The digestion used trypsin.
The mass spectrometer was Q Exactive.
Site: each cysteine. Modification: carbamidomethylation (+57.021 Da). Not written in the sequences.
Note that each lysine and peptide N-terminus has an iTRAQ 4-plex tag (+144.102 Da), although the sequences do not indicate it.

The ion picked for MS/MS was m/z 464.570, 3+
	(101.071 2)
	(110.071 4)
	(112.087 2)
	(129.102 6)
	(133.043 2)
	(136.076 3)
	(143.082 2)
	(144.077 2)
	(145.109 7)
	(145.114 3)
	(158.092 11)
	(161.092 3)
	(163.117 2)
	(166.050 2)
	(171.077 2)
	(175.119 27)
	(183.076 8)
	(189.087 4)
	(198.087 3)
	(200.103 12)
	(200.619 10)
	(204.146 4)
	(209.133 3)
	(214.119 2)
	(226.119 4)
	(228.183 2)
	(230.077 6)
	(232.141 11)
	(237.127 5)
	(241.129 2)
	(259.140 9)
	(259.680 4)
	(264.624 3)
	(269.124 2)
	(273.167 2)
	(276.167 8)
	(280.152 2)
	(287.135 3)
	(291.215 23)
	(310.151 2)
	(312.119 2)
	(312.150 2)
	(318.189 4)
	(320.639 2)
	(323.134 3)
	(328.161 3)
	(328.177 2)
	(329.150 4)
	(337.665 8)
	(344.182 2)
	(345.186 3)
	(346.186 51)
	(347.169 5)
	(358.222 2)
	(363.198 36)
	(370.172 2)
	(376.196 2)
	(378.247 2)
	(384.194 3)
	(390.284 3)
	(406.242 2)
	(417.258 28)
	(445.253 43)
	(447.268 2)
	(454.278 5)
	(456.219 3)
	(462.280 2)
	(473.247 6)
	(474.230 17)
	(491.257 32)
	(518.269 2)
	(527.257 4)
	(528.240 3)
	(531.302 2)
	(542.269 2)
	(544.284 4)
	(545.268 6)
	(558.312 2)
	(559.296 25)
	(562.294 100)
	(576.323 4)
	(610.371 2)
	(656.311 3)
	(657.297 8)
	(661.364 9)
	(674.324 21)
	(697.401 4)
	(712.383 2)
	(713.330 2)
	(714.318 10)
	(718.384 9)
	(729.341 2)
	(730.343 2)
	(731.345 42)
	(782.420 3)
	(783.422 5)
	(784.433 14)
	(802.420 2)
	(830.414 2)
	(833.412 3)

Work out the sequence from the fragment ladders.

The precursor is at m/z 464.570, its charge is 3+, and its neutral mass is 1390.688 Da.

y series from the C-terminal end, starting value H2O + H+ (19.018):
y1 175.119: +156.101 = R
y2 276.167: +101.048 = T
y3 363.198: +87.031 = S
y4 491.257: +128.059 = Q
y5 562.294: +71.037 = A
y6 661.364: +99.070 = V
y7 718.384: +57.020 = G
y8 833.412: +115.028 = D
Subtracting the last y ion from MH+: 558.28 = a gap of unknown composition

b ladder, read from the N-terminal end, beginning with a proton (1.007):
b1 232.141: +231.134 = S with the terminal +144.10
b2 346.186: +114.045 = N
b3 445.253: +99.067 = V
b4 559.296: +114.043 = N
b5 674.324: +115.028 = D
b6 731.345: +57.021 = G
b7 830.414: +99.069 = V

The peptide that matches is SNVNDGVAQSTR, with a calculated mass of 1390.692 Da.

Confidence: secure, 99%
Labelled peaks: y5 562.294, b2 346.186, b3 445.253, b6 731.345, y3 363.198, y4 491.257, a3 417.258, y1 175.119, b4 559.296, b5 674.324, y9++ 474.230, int AQ 200.103, y1-NH3 158.092, b1 232.141, b6-NH3 714.318, y2-NH3 259.140, y6 661.364, y7 718.384, b5-NH3 657.297, y2 276.167, cleaved tag 145.109, y5-NH3 545.268, y4-H2O 473.247, int ND 230.077, y4-H2O++ 237.127, int ST 189.087, a1 204.146, a2 318.189, y5-H2O 544.284, y8 833.412, y3-H2O 345.186, int AQS 287.135, int NVN 328.161, b5-H2O 656.311, int ST-CO 161.092, int AQS-H2O 269.124, int ST-H2O 171.077, b7 830.414, Imm-Q 101.071, Imm-R-NH3 112.087, a7 802.420, a4 531.302, b6-H2O 713.330, b4-NH3 542.269, b2-H2O 328.177, int NV 214.119